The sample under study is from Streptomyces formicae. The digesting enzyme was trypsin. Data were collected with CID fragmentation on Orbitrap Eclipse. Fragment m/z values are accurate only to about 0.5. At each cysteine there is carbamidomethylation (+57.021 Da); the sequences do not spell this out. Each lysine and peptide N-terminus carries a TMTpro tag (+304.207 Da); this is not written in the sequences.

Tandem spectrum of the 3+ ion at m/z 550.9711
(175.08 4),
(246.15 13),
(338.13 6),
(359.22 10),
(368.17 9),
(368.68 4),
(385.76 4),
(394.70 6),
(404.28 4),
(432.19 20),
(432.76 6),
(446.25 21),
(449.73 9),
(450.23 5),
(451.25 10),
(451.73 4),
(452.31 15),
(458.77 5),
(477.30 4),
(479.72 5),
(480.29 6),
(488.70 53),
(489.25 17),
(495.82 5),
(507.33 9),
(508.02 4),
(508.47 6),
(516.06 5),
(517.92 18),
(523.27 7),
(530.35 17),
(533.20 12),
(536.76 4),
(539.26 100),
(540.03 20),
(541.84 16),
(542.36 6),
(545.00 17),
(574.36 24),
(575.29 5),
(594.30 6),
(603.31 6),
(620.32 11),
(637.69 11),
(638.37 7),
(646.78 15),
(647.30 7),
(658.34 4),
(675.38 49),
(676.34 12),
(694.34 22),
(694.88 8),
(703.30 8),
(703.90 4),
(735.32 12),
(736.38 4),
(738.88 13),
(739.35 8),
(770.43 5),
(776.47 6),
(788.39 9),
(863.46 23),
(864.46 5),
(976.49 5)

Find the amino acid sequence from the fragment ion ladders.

The precursor has m/z 550.9711 and charge 3+, which gives a neutral mass of 1649.891 Da.

y series, C-terminal residue first, counted from water plus a proton (19.018):
y1 175.08: +156.06 = R
y2 246.15: +71.07 = A
y3 359.22: +113.07 = L/I
y4 446.25: +87.03 = S
y5 574.36: +128.11 = Q
y6 675.38: +101.02 = T
y7 788.39: +113.01 = L/I
Going from the last y ion to the whole peptide (MH+): 862.51 = unidentified residues

b series read N-terminus first; origin at a proton (1.007):
b? 620.32: +619.31 = perhaps E + W, after taking off the terminal +304.21 (order unknown)
b? 735.32: +115.00 = D
b? 863.46: +128.14 = Q
b? 976.49: +113.03 = L/I

Partial sequence: [619.31]DQLTQSLAR. Mass does not tell L from I, so L stands for either.

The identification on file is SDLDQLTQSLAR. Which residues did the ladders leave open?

[+304.2071]-SDL accounts for the 619.31 gap (calc. 619.350).
The whole peptide comes to 1649.891 Da, against 1649.891 measured.

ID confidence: 99%
Annotated peaks: 175.08 y1, 246.15 y2, 338.13 y6++, 359.22 y3, 368.17 b4++, 394.70 y7++, 432.19 b5++, 446.25 y4, 449.73 y8-H2O++, 458.77 y8++, 479.72 b6-H2O++, 488.70 b6++, 507.33 b2 or y9-H2O++, 530.35 b7-H2O++, 539.26 b7++, 545.00 p-H2O+++, 574.36 y5, 575.29 y5 M+1, 594.30 b8-H2O++, 620.32 b3, 646.78 b9++, 658.34 y6-NH3, 675.38 y6, 676.34 y6 M+1, 694.34 b10-H2O++, 735.32 b4, 736.38 b4 M+1, 738.88 b11++, 770.43 y7-H2O, 788.39 y7, 863.46 b5, 864.46 b5 M+1, 976.49 b6